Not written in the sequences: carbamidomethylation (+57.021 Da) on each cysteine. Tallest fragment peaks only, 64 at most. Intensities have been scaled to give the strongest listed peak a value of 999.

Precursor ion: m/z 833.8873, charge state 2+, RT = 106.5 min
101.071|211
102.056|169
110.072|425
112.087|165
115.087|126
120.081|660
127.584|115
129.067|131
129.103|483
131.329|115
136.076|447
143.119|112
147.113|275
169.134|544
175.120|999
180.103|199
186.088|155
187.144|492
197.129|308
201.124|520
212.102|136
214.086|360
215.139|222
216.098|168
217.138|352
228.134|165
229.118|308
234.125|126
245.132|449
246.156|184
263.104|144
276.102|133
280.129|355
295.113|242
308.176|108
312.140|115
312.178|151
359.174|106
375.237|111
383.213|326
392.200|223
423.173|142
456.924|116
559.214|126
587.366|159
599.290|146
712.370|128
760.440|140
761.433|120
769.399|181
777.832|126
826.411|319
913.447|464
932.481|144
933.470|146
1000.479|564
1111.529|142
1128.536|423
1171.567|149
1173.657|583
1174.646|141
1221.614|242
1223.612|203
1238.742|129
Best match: LMFM(ox)QSSGGLTDAHR
Posterior probability: 99%
Mods: oxidation on M4 | Chemical formula: C69H111N21O23S2 | Theoretical neutral mass: 1665.7603 Da | Error: -0.2 ppm | From protein: Hydantoinase B/oxoprolinase (L490_2794, A0ABR4RJK1) | Protein positions: 233-247 | Organism: Bordetella bronchiseptica
Fragment assignments:
* 101.071 = Imm-Q
* 110.072 = Imm-H
* 112.087 = Imm-R-NH3
* 120.081 = Imm-F
* 175.120 = y1
* 217.138 = a2
* 228.134 = internal GGL
* 245.132 = b2
* 312.178 = y2
* 383.213 = y3
* 392.200 = b3
* 599.290 = y5
* 712.370 = y6
* 769.399 = y7
* 826.411 = y8
* 913.447 = y9
* 1000.479 = y10
* 1128.536 = y11

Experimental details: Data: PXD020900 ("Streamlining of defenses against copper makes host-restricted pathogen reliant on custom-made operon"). Sample species: Bordetella bronchiseptica. Sample details: material: cells; medium: Stainer-Scholte medium. Enzyme used for proteolysis: trypsin. MS used: Q Exactive.